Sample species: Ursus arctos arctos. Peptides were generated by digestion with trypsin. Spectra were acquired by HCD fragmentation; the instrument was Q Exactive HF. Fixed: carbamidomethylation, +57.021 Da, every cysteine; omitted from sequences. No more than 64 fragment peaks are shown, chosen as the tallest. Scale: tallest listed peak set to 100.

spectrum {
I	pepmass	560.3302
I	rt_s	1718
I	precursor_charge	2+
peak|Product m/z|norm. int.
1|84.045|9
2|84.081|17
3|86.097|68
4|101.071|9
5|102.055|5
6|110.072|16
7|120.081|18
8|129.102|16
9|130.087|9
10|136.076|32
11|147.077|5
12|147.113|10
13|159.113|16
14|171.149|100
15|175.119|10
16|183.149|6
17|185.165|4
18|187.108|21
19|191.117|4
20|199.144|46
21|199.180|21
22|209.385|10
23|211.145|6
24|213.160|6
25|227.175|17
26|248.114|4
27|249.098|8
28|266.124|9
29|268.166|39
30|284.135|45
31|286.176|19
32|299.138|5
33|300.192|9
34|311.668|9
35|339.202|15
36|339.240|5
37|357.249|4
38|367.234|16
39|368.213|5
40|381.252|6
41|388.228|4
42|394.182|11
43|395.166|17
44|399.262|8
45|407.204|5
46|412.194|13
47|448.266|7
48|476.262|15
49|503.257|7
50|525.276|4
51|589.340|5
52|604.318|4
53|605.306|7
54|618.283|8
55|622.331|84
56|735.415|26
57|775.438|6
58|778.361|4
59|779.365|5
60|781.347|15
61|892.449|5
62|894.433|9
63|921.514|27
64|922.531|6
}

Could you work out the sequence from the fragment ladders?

The precursor at m/z 560.3302 with charge 2+ has a neutral mass of 1118.646 Da.

y ladder from the C-terminus, baseline water + proton = 19.018:
y1 147.077: +128.059 = Q
y2 284.135: +137.058 = H
y3 412.194: +128.059 = Q
y4 525.276: +113.082 = L/I
y5 622.331: +97.055 = P
y6 735.415: +113.084 = L/I
y ion 921.514: +186.099 = possibly W, or S + V (order not shown)
Final y -> MH+: 198.14 = a mass that would fit V + V

Stepping through the b ions from the N-terminus, beginning from a proton (1.007):
b2 199.144: +198.137 = a mass that would fit V + V
b3 286.176: +87.032 = S

b 286.176 plus y 735.415 differs from the neutral mass plus two protons by 99.07 = V

These steps get as far as [198.137]SVLPLQHQ, leaving the gaps open. Any L could be I.

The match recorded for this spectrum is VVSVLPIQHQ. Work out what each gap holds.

Gap 198.137 -> VV (198.137)
The whole peptide comes to 1118.645 Da, against 1118.646 measured.

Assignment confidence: confident, 99%
Fragment matches:
mz,ion
84.05,imm. Q-NH3
86.10,imm. L/I
101.07,imm. Q
110.07,imm. H
147.08,y(1)
159.11,internal VS-CO
171.15,a(2)
183.15,internal LP-CO
185.17,internal VL-CO
187.11,internal VS
199.14,b(2)
211.15,internal LP
213.16,internal VL
266.12,y(2)-H2O
268.17,b(3)-H2O
284.14,y(2)
286.18,b(3)
300.19,internal SVL
311.67,y(5)^2
339.20,internal PIQ
367.23,b(4)-H2O
368.21,y(6)^2
394.18,y(3)-H2O
395.17,y(3)-NH3
399.26,internal VSVL
412.19,y(3)
476.26,internal PIQH
525.28,y(4)
605.31,y(5)-NH3
622.33,y(5)
735.42,y(6)
921.51,y(8)